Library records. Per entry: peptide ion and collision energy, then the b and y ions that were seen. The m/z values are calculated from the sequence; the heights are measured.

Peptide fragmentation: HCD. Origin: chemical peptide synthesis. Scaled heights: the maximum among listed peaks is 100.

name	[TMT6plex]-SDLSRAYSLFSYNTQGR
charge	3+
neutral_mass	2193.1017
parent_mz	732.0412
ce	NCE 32
ProductMz | Rel. Int. | annotation
175.119 | 33.33 | y1
394.727 | 33.33 | b5^2
432.229 | 100.00 | b2
611.835 | 33.33 | b9^2
685.369 | 33.33 | b10^2
728.885 | 66.65 | b11^2
825.385 | 66.65 | y7
867.438 | 33.33 | b13^2
881.947 | 100.00 | y15^2
972.453 | 66.65 | y8

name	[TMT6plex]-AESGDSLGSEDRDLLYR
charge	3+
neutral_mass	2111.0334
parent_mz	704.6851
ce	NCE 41
ProductMz | Rel. Int. | annotation
175.119 | 85.99 | y1
301.207 | 21.00 | b1
338.182 | 17.00 | y2
418.243 | 34.01 | y6^2
430.250 | 24.00 | b2
451.266 | 12.00 | y3
475.756 | 16.00 | y7^2
517.282 | 13.00 | b3
540.278 | 1.00 | y8^2
564.350 | 54.98 | y4
574.303 | 17.00 | b4
583.794 | 2.00 | y9^2
612.304 | 4.00 | y10^2
668.846 | 3.00 | y11^2
679.377 | 23.00 | y5
689.330 | 100.00 | b5
712.362 | 38.99 | y12^2
717.339 | 6.00 | b12^2
774.852 | 37.01 | b13^2
776.362 | 54.00 | b6
798.387 | 2.00 | y14^2
831.394 | 10.00 | b14^2
835.478 | 4.00 | y6
841.903 | 6.00 | y15^2
887.936 | 6.00 | b15^2
889.446 | 8.00 | b7
906.424 | 4.00 | y16^2
946.468 | 10.00 | b8
969.468 | 6.00 | b16^2
1033.500 | 4.00 | b9
1162.542 | 3.00 | b10
1223.601 | 2.00 | y10
1277.569 | 5.00 | b11

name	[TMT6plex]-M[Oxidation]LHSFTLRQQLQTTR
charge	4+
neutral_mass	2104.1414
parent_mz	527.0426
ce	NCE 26
ProductMz | Rel. Int. | annotation
314.178 | 33.33 | b3^2
357.694 | 22.22 | b4^2
490.290 | 11.11 | b2
622.857 | 33.33 | y10^2
696.391 | 44.43 | y11^2
739.907 | 100.00 | y12^2

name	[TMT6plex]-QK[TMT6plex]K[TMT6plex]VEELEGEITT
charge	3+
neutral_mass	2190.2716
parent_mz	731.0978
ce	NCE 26
ProductMz | Rel. Int. | annotation
120.066 | 16.28 | y1
221.113 | 60.48 | y2
334.197 | 2.33 | y3
650.931 | 9.31 | b5^2
715.453 | 16.28 | b6^2
771.995 | 6.98 | b7^2
836.516 | 16.28 | b8^2
865.027 | 9.31 | b9^2
929.548 | 100.00 | b10^2
986.090 | 53.49 | b11^2
1036.614 | 6.98 | b12^2

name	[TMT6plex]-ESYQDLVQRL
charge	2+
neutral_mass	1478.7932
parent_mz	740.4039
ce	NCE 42
ProductMz | Rel. Int. | annotation
132.102 | 3.00 | y1
288.203 | 11.00 | y2
359.213 | 45.00 | b1
416.262 | 8.00 | y3
446.245 | 35.01 | b2
515.330 | 50.98 | y4
609.308 | 28.00 | b3
628.414 | 52.00 | y5
674.857 | 3.00 | b9^2
737.367 | 13.00 | b4
743.441 | 4.00 | y6
852.394 | 100.00 | b5
871.500 | 3.00 | y7
965.478 | 23.00 | b6
1034.563 | 3.00 | y8
1064.546 | 7.00 | b7
1121.595 | 9.00 | y9
1192.605 | 4.00 | b8

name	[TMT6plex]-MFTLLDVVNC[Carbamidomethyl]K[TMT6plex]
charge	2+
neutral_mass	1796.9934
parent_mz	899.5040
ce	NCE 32
ProductMz | Rel. Int. | annotation
361.211 | 70.02 | b1
376.276 | 32.01 | y1
508.279 | 45.00 | b2
536.306 | 31.01 | y2
609.327 | 52.98 | b3
650.349 | 60.01 | y3
722.411 | 56.01 | b4
749.418 | 46.00 | y4
835.495 | 39.99 | b5
848.486 | 71.00 | y5
950.522 | 100.00 | b6
963.513 | 54.98 | y6
1049.590 | 32.01 | b7
1076.597 | 39.99 | y7
1148.659 | 24.00 | b8
1189.681 | 20.00 | y8
1262.702 | 7.00 | b9
1290.729 | 24.00 | y9
1422.732 | 3.00 | b10
1437.797 | 22.00 | y10

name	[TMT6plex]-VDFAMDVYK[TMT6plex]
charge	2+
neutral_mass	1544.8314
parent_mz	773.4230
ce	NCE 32
ProductMz | Rel. Int. | annotation
329.239 | 37.99 | b1
376.276 | 46.00 | y1
444.266 | 100.00 | b2
539.339 | 42.99 | y2
591.334 | 31.01 | b3
638.407 | 75.98 | y3
662.371 | 35.01 | b4
753.434 | 29.00 | y4
793.412 | 20.00 | b5
884.475 | 28.00 | y5
908.439 | 98.00 | b6
955.512 | 27.00 | y6
1007.507 | 34.01 | b7
1102.580 | 54.00 | y7
1170.570 | 18.01 | b8
1217.607 | 40.99 | y8

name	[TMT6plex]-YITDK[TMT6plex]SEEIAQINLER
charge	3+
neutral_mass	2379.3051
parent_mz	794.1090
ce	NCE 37
ProductMz | Rel. Int. | annotation
175.119 | 100.00 | y1
304.162 | 9.09 | y2
393.234 | 68.16 | b1
417.246 | 9.09 | y3
506.318 | 31.81 | b2
531.289 | 18.18 | y4
540.329 | 18.18 | b5^2
583.845 | 13.64 | b6^2
607.365 | 13.64 | b3
644.373 | 13.64 | y5
648.366 | 31.81 | b7^2
712.887 | 95.46 | b8^2
722.392 | 68.16 | b4
769.429 | 50.00 | b9^2
772.431 | 13.64 | y6
804.948 | 54.54 | b10^2
829.967 | 86.38 | y12^2
843.468 | 31.81 | y7
868.977 | 63.62 | b11^2
887.481 | 9.09 | y13^2
925.519 | 13.64 | b12^2
938.005 | 22.73 | y14^2
956.552 | 22.73 | y8
982.541 | 18.18 | b13^2
994.547 | 27.27 | y15^2
1085.595 | 18.18 | y9
1103.604 | 22.73 | b15^2
1214.638 | 9.09 | y10
1301.670 | 13.64 | y11

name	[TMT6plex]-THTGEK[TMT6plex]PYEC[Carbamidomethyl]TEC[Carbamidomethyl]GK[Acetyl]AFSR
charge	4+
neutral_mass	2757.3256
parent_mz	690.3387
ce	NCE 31
ProductMz | Rel. Int. | annotation
175.119 | 7.00 | y1
234.642 | 2.00 | b2^2
262.151 | 15.00 | y2
285.166 | 6.00 | b3^2
313.677 | 4.00 | b4^2
325.685 | 4.00 | y5^2
331.218 | 4.00 | b1
354.195 | 3.00 | y6^2
371.554 | 17.00 | b6^3
378.198 | 9.00 | b5^2
403.905 | 4.00 | b7^3
409.219 | 22.00 | y3
434.211 | 15.00 | y7^2
458.259 | 11.00 | b8^3
468.277 | 12.00 | b2
480.257 | 47.00 | y4
501.273 | 37.99 | b9^3
554.617 | 24.00 | b10^3
556.827 | 100.00 | b6^2
569.324 | 3.00 | b3
588.299 | 8.00 | b11^3
605.353 | 2.00 | b7^2
629.271 | 1.00 | y10^2
631.314 | 18.99 | b12^3
650.362 | 13.00 | y5
684.657 | 5.00 | b13^3
686.885 | 17.00 | b8^2
703.664 | 1.00 | b14^3
707.383 | 56.01 | y6
751.406 | 37.01 | b9^2
755.389 | 5.00 | b5
760.366 | 2.00 | b15^3
823.851 | 2.00 | y13^2
831.422 | 9.00 | b10^2
867.414 | 54.98 | y7
881.945 | 7.00 | b11^2
946.467 | 14.00 | b12^2
996.457 | 20.00 | y8
1026.482 | 1.00 | b13^2
1054.993 | 5.00 | b14^2
1095.511 | 1.00 | y16^2
1097.504 | 9.00 | y9
1257.535 | 4.00 | y10

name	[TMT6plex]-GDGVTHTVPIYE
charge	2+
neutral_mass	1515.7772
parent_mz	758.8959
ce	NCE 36
ProductMz | Rel. Int. | annotation
148.060 | 5.88 | y1
311.124 | 94.14 | y2
398.711 | 58.84 | b6^2
402.219 | 17.65 | b2
424.208 | 3.92 | y3
429.721 | 1.96 | y7^2
449.235 | 100.00 | b7^2
459.240 | 7.84 | b3
498.769 | 21.57 | b8^2
521.261 | 41.19 | y4
547.296 | 15.69 | b9^2
558.308 | 27.44 | b4
603.838 | 3.92 | b10^2
659.356 | 47.07 | b5
796.415 | 23.54 | b6
858.436 | 3.92 | y7
897.463 | 29.42 | b7
996.531 | 13.72 | b8

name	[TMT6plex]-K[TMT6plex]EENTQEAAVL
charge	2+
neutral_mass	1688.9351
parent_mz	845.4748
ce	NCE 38
ProductMz | Rel. Int. | annotation
231.170 | 4.00 | y2
530.806 | 10.00 | b5^2
587.428 | 2.00 | b1
594.835 | 32.01 | b6^2
659.356 | 100.00 | b7^2
694.875 | 91.99 | b8^2
730.393 | 43.99 | b9^2
779.927 | 4.00 | b10^2
959.556 | 3.00 | b4
1060.604 | 2.00 | b5
1188.662 | 2.00 | b6
1317.705 | 2.00 | b7
1388.742 | 2.00 | b8

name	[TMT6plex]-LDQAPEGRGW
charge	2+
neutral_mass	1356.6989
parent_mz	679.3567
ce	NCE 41
ProductMz | Rel. Int. | annotation
205.097 | 11.00 | y1
262.119 | 22.00 | y2
343.254 | 24.00 | b1
418.220 | 5.00 | y3
458.281 | 100.00 | b2
475.241 | 45.00 | y4
548.801 | 6.00 | b8^2
577.312 | 2.00 | b9^2
586.340 | 85.99 | b3
604.284 | 3.00 | y5
657.377 | 47.00 | b4
701.337 | 20.00 | y6
754.430 | 2.00 | b5
772.374 | 11.00 | y7
900.432 | 36.01 | y8
940.494 | 4.00 | b7
1015.459 | 15.00 | y9